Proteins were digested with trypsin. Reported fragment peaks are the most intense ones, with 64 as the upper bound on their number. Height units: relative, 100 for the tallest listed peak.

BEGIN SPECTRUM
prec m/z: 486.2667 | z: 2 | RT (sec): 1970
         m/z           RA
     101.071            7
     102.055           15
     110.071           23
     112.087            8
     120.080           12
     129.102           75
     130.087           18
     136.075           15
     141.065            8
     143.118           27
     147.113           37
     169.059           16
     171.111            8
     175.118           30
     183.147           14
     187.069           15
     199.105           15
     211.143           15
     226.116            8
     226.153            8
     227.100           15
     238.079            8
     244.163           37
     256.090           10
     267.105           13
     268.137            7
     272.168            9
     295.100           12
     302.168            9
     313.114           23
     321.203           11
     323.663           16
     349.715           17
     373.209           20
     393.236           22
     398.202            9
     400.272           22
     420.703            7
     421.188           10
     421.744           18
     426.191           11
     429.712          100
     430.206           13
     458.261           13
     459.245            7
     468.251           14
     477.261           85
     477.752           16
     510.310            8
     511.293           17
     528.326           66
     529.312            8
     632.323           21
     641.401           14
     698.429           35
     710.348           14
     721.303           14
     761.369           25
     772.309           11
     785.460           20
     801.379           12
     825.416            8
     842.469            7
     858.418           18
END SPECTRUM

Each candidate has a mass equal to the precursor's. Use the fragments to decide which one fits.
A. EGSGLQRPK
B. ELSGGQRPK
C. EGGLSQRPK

Choose A, EGSGLQRPK. Ion matches (b and y): 14 for A, 7 for B and 10 for C.

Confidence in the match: firm
Identified fragments:
ion	m/z
imm Q	101.071
a1	102.055
imm R-NH3	112.087
y1-H2O	129.102
y1-NH3	130.087
internal-GL-CO	143.118
y1	147.113
b2-H2O	169.059
internal-GL	171.111
b2	187.069
y2-H2O	226.153
y2	244.163
b3-H2O	256.090
b4-H2O	313.114
y5++	321.203
y6++	349.715
y7++	393.236
y3	400.272
y8++	421.744
b5-H2O	426.191
precursor-H2O++	477.261
precursor-NH3++	477.752
y4-H2O	510.310
y4-NH3	511.293
y4	528.326
y5	641.401
y6	698.429
b7-H2O	710.348
y7	785.460
b8	825.416
y8	842.469